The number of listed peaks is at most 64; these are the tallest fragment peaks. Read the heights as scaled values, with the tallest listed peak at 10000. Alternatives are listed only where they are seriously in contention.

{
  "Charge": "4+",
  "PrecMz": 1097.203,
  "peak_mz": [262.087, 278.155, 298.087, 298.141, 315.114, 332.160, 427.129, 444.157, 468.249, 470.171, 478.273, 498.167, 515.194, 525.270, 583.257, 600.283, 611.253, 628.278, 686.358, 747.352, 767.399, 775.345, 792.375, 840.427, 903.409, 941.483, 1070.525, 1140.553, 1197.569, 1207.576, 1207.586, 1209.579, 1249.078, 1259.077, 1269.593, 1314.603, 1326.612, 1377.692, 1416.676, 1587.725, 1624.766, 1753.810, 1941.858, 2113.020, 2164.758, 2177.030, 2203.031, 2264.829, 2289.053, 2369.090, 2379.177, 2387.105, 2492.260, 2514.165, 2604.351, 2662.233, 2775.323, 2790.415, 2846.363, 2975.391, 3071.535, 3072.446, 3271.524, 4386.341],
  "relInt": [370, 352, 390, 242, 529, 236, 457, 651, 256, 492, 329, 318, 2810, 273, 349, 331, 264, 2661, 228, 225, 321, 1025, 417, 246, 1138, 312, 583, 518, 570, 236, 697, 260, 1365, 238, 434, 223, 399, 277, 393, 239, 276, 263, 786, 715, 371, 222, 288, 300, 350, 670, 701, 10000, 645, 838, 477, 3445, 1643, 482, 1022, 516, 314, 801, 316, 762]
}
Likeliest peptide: TC(+57.02)NC(+57.02)ETEDYGEKFDENDVITC(+57.02)FANFESDEVE(+57.02)LSYAK
Chance of being right: 20%
Also possible: TC(+57.02)NC(+57.02)ETEDYGEKFDENDVITC(+57.02)FANFESDEVELSYAK(+57.02) [10%]
Observed mass: 4384.783 Da
Annotated peaks for the leading candidate: 262.09 b2, 468.25 y4, 767.40 y6, 1197.57 y10, 1326.61 y11, 1587.73 y13

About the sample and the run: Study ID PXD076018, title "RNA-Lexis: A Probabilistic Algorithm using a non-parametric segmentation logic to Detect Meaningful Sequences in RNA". The sample was sourced from Homo sapiens. Enzyme used for proteolysis: trypsin. The peptides were measured on Orbitrap Exploris 480. The peak lists were processed by MaxQuant, which moves fragments of known charge to their 1+ m/z.